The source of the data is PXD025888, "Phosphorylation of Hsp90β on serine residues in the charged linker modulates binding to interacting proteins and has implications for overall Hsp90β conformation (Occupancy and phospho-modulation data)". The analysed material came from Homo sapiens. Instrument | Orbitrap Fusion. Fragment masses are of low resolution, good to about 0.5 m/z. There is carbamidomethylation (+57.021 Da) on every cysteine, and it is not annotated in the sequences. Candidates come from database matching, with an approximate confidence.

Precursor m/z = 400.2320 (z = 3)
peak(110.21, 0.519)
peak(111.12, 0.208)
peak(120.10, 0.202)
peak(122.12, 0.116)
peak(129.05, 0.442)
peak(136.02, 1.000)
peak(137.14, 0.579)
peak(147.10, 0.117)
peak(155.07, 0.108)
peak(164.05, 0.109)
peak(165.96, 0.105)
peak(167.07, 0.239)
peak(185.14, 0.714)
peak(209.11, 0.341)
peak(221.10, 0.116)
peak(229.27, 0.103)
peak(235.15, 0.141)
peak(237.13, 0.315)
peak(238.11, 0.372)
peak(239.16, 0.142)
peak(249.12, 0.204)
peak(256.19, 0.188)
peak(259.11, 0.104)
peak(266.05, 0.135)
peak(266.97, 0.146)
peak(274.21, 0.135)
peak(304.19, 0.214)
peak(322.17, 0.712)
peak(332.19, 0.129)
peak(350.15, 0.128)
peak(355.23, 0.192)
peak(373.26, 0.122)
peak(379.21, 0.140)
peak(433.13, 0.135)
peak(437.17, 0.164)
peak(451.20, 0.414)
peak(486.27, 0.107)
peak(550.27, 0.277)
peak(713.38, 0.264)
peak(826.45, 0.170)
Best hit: K[Label:13C(6)15N(2)]HVLYVEHR[Label:13C(6)15N(4)]
Posterior probability: 99%
Other contenders: none
Mods: a heavy SILAC label on K1 and a heavy SILAC label on R9; Calculated monoisotopic mass: 1197.6737 Da; Precursor error: +0.4 ppm; Explained intensity: 54%; Backbone bonds with an ion: 7 of 8; Protein: Ribosome quality control complex subunit TCF25 (TCF25, Q9BQ70); Residues: 175-183; Observed mass: 1197.674 Da; Residues whose order the peaks leave open: K1-H2
Marked peaks: 110.21: immonium H | 136.02: immonium Y | 167.07: y1-H2O | 185.14: y1 | 235.15: b4-NH3^2+ or b4-H2O^2+ | 256.19: b2-H2O | 274.21: b2 | 304.19: y2-H2O | 322.17: y2 | 355.23: b3-H2O | 373.26: b3 | 451.20: y3 | 486.27: b4 | 550.27: y4 | 713.38: y5 | 826.45: y6